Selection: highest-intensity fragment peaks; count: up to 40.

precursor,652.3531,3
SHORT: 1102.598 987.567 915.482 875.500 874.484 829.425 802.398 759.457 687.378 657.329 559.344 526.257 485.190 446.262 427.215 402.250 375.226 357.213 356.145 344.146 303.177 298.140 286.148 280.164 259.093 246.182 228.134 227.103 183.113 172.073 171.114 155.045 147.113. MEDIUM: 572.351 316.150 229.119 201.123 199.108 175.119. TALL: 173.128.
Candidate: TVPEEEIVATLIEEARR (0.90)
Molecular formula: C84H143N23O30
Calculated mass: 1954.0371 Da
Precursor error: +0.2 ppm
Explained intensity: 61%
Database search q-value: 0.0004
Observed mass: 1954.037 Da
Ions assigned: [(171.114, "internal VA"), (173.128, "a2"), (175.119, "y1"), (183.113, "b2-H2O"), (199.108, "internal PE-CO"), (201.123, "b2"), (227.103, "internal PE"), (259.093, "internal EE"), (280.164, "b3-H2O"), (356.145, "internal PEE"), (402.250, "y3"), (427.215, "b4"), (829.425, "y14^2"), (987.567, "y8")]
Probable co-eluting peptide: SLDLDSIIAEVK [z=2] - y1 147.113, y2 246.182, b3 316.150, y4 446.262, y5 559.344, y7 759.457, y8 874.484, y10 1102.598

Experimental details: Material from Microbacterium sp. LEw-1055 was analysed. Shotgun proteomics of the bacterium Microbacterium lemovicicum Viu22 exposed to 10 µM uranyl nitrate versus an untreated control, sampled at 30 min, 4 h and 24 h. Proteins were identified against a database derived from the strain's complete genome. Recorded for this sample: strain: Viu22. Proteins were digested with trypsin. Measured on Q Exactive HF.